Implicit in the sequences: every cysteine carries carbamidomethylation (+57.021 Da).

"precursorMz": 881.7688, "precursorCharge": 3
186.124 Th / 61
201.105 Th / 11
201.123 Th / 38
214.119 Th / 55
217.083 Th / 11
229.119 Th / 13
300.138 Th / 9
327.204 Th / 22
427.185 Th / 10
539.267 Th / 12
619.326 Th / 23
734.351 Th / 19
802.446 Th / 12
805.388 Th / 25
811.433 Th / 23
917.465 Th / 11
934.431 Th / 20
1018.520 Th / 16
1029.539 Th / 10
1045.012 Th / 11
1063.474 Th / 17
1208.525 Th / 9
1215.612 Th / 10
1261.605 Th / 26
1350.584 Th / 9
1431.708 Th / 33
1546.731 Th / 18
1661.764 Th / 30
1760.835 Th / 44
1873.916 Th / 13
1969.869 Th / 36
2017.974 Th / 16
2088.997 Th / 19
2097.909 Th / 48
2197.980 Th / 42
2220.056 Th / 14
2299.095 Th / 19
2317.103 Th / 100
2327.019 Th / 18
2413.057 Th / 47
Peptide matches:
1. NVLPMAGSIVDDGLNETDEEQKLR	0.99
Chemical formula: C110H183N31O42S
Calculated mass: 2642.2858 Da
Precursor error: -0.4 ppm
Explained intensity: 60%
Backbone bonds with an ion: 14 of 23
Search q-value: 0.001
Protein's organism: Streptomyces rimosus
Precursor neutral mass: 2642.285 Da
Cleavage: one end was not made by the enzyme
Fragment ions:
2317.103 y21
186.124 a2
214.119 b2
1760.835 y15
201.123 internal SI
1431.708 y12
1661.764 y14
1261.605 y10
327.204 b3
2088.997 y19
2299.095 y21-H2O
1546.731 y13
2017.974 y18
1018.520 y8
2220.056 y20
1873.916 y16
802.446 y6
1045.012 y19++
217.083 internal TD
917.465 y7
1215.612 y22++
300.138 internal PMA

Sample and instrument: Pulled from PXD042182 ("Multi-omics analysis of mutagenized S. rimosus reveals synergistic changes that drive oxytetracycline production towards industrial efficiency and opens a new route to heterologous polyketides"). Source organism: Streptomyces rimosus subsp. rimosus. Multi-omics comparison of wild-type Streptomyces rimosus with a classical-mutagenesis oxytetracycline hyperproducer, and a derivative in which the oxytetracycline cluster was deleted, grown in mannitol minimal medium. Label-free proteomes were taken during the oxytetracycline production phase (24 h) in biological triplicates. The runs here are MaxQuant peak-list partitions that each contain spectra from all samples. Sample conditions: material: cells. The proteins were cleaved with trypsin. Spectra from Q Exactive HF. Peaks come from MaxQuant's processed lists, in which most multiply charged fragments are given as 1+.